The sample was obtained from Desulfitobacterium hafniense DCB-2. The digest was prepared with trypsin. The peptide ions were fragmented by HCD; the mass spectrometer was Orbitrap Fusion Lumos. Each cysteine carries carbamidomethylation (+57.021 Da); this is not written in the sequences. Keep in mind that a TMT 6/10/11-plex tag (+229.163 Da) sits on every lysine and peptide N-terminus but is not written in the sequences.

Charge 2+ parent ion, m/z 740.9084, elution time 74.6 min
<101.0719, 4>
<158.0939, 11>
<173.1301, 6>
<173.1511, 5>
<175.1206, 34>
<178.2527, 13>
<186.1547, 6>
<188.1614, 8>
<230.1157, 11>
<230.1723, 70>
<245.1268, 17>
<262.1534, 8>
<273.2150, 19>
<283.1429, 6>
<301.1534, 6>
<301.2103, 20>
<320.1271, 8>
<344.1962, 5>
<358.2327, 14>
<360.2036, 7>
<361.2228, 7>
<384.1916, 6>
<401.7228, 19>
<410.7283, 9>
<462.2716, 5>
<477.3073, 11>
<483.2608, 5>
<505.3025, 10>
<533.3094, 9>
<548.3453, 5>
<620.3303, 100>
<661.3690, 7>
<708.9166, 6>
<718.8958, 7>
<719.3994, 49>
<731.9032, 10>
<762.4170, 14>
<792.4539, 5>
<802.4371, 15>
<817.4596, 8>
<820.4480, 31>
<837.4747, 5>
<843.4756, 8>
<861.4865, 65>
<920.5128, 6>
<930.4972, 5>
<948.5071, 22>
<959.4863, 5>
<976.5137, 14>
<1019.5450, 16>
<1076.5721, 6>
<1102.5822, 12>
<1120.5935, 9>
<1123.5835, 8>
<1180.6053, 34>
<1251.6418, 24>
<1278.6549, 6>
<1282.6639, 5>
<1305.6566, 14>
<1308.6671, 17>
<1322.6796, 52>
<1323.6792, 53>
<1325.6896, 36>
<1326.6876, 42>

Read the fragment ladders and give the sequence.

The precursor at m/z 740.9084, charge 2+, has a neutral mass of 1479.802 Da.

y series, read from the C-terminus, beginning at water plus a proton (19.018):
y1 175.1206: +156.1028 = R
y2 262.1534: +87.0328 = S
y3 361.2228: +99.0694 = V
y4 462.2716: +101.0488 = T
y5 533.3094: +71.0378 = A
y6 661.3690: +128.0596 = Q
y7 762.4170: +101.0480 = T
y8 861.4865: +99.0695 = V
y9 976.5137: +115.0272 = D
y10 1123.5835: +147.0698 = F
y11 1180.6053: +57.0218 = G
The gap from the last y ion to the whole peptide (MH+) is 300.20, which corresponds to A with the terminal +229.16

Beginning at a proton (1.007), read the b ions from the N-terminus:
b1 301.2103: +300.2030 = A with the terminal +229.16
b2 358.2327: +57.0224 = G
b3 505.3025: +147.0698 = F
b4 620.3303: +115.0278 = D
b5 719.3994: +99.0691 = V
b6 820.4480: +101.0486 = T
b7 948.5071: +128.0591 = Q
b8 1019.5450: +71.0379 = A
b9 1120.5935: +101.0485 = T
Subtract the last b ion from the whole peptide (MH+, less water): 342.21 = an unresolved gap

Peptide matched to the spectrum: AGFDVTQATVSR, computed mass 1479.788 Da.

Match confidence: 99%
Fragment assignments: 101.0719 is Imm-Q | 158.0939 is y(1)-NH3 | 175.1206 is y(1) | 230.1157 is int. TQ | 230.1723 is intact tag | 245.1268 is y(2)-NH3 | 262.1534 is y(2) | 273.2150 is a(1) | 283.1429 is int. TQA-H2O | 301.1534 is int. TQA | 301.2103 is b(1) | 320.1271 is int. GFD | 344.1962 is y(3)-NH3 | 358.2327 is b(2) | 361.2228 is y(3) | 462.2716 is y(4) | 477.3073 is a(3) | 505.3025 is b(3) | 533.3094 is y(5) | 620.3303 is b(4) | 661.3690 is y(6) | 719.3994 is b(5) | 731.9032 is p-H2O²⁺ | 762.4170 is y(7) | 792.4539 is a(6) | 802.4371 is b(6)-H2O | 820.4480 is b(6) | 843.4756 is y(8)-H2O | 861.4865 is y(8) | 920.5128 is a(7) | 930.4972 is b(7)-H2O | 948.5071 is b(7) | 959.4863 is y(9)-NH3 | 976.5137 is y(9) | 1019.5450 is b(8) | 1102.5822 is b(9)-H2O | 1120.5935 is b(9) | 1123.5835 is y(10) | 1180.6053 is y(11)